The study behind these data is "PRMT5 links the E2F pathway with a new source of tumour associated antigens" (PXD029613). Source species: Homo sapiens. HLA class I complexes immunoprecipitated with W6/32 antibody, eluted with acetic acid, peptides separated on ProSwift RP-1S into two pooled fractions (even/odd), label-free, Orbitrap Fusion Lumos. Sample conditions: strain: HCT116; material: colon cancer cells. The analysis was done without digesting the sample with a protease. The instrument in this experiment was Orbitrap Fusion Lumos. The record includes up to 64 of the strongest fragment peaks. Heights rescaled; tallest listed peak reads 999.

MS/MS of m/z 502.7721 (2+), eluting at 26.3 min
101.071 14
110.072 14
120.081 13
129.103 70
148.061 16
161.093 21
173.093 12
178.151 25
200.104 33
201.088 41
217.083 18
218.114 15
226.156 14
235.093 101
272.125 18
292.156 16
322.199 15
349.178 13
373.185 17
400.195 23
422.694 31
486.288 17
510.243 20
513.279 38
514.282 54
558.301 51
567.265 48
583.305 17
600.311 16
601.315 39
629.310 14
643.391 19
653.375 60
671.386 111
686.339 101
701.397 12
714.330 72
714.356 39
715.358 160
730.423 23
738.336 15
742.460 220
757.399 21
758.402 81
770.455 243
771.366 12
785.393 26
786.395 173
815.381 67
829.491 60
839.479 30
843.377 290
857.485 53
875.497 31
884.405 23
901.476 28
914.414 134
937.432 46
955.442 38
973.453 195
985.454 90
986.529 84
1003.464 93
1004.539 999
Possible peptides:
1. TRDGKLVSE: 0.98
Mods: none
Monoisotopic mass: 1003.5298 Da
Intensity explained: 44%
From protein: Keratin, type II cytoskeletal 8 (KRT8, P05787)
Location: 468-476
Marked peaks: 148.061 (y1); 217.083 (y2-H2O); 235.093 (y2); 373.185 (b3); 558.301 (b5); 643.391 (a6); 653.375 (b6-H2O); 671.386 (b6); 742.460 (a7); 770.455 (b7); 829.491 (a8); 839.479 (b8-H2O); 857.485 (b8); 1004.539 (parent)